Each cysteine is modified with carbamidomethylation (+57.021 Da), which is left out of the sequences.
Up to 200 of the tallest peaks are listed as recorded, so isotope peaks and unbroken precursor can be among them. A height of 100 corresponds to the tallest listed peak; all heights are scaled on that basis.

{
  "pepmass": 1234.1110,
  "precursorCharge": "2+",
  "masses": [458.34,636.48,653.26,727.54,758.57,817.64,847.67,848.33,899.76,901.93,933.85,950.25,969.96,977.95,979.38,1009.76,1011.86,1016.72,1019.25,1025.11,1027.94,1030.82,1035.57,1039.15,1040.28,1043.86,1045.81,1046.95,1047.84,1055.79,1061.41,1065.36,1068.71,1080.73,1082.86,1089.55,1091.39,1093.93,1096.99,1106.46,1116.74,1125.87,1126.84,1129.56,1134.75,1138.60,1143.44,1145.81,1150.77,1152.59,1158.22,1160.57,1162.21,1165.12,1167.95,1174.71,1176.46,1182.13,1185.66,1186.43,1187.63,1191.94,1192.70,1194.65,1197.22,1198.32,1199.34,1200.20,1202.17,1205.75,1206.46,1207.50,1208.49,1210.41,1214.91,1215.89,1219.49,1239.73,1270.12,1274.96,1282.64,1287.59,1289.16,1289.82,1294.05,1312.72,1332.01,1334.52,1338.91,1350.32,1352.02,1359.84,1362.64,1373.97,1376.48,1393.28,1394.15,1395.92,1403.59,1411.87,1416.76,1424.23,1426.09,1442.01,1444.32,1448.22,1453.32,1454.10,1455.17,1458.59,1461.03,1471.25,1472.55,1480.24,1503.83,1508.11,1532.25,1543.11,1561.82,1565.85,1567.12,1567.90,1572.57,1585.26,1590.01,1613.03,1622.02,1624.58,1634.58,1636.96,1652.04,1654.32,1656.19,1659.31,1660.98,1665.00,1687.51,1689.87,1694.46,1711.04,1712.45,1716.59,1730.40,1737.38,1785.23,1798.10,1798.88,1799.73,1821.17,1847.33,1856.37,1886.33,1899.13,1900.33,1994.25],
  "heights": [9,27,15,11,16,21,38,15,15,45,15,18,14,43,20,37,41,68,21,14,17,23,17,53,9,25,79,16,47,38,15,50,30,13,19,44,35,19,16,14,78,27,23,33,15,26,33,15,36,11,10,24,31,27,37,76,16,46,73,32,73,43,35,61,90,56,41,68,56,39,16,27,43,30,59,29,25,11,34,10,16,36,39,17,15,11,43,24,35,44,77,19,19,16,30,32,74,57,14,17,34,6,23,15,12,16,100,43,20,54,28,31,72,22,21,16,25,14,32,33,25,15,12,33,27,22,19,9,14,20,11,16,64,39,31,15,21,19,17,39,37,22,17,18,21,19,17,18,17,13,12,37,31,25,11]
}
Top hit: SPPSSITSGSDGGYQLSLFEGKPR 90%
Formula: C107H167N29O38
Monoisotopic mass: 2466.2027 Da
Mass error: +1.9 ppm
Matched intensity: 8%
Cleavages seen: 9 of 23
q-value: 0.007
Measured neutral mass: 2466.207 Da
Residues whose order the peaks leave open: S1-P3, S4-I6, G9-S10, G12-Y14, Q15-L16, L18-R24
What each peak is: 933.85 = y8 | 1174.71 = y10 | 1567.12 = y14 | 1711.04 = y16 | 1798.10 = y17 | 899.76 = y17^2 | 1899.13 = y18 | 950.25 = y18^2 | 1093.93 = y21^2 | 1016.72 = b11 | 1622.02 = b17 | 1636.96 = y15-NH3 | 1994.25 = y19-H2O or b20-NH3

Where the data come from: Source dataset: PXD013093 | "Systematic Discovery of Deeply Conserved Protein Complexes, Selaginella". Source species: Selaginella moellendorffii. Recorded for this sample: run type: fraction series; material: green tissue; extract: native protein extract, size exclusion chromatography; fraction: SEC fraction 33. enzyme=trypsin. Run on Orbitrap Fusion Lumos. Low-resolution MS/MS; allow 0.5 m/z on fragment masses.